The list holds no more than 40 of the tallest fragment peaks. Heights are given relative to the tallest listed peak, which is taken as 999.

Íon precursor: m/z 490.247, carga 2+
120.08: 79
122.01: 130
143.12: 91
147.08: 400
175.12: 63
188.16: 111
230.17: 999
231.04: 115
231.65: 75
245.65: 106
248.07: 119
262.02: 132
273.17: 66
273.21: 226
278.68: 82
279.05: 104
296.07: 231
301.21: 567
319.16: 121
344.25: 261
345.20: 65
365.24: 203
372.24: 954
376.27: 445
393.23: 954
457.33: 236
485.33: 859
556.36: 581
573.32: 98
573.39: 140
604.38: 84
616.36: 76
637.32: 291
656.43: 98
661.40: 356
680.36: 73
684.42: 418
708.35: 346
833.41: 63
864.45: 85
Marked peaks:
147.08 → y(1) +Q
296.07 → y(2) +C[Methylthio]
301.21 → b(1) +[TMT6plex]-A
372.24 → b(2) +A
485.33 → b(3) +L
556.36 → b(4) +A
684.42 → b(5) +Q
833.41 → b(6) +C[Methylthio]
279.05 → y(2)-NH3
273.21 → a(1)
344.25 → a(2)
457.33 → a(3)
656.43 → a(5)
230.17 → whole tag
Assignment: [TMT6plex]-AALAQC[Methylthio]Q [99%]
Modifications: a TMT 6/10/11-plex tag on the N-terminus and methylthio (MMTS) blocking on C6
Theoretical neutral mass: 978.4830 Da
Matched intensity: 57%
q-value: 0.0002
Measured neutral mass: 978.479 Da

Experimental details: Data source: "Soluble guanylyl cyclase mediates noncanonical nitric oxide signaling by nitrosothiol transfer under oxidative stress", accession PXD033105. Species listed for the study: Mus musculus and Rattus norvegicus. The study asks how soluble guanylyl cyclase (GC1) alpha subunit transfers nitrosothiols to other proteins (transnitrosation) under oxidative stress, including to oxidized thioredoxin 1 and RhoA. Cysteine S-nitrosation targets were identified by TMT-labelled quantitative proteomics with biotin-switch enrichment of modified peptides. Enzyme: trypsin. Instrument | Q Exactive HF.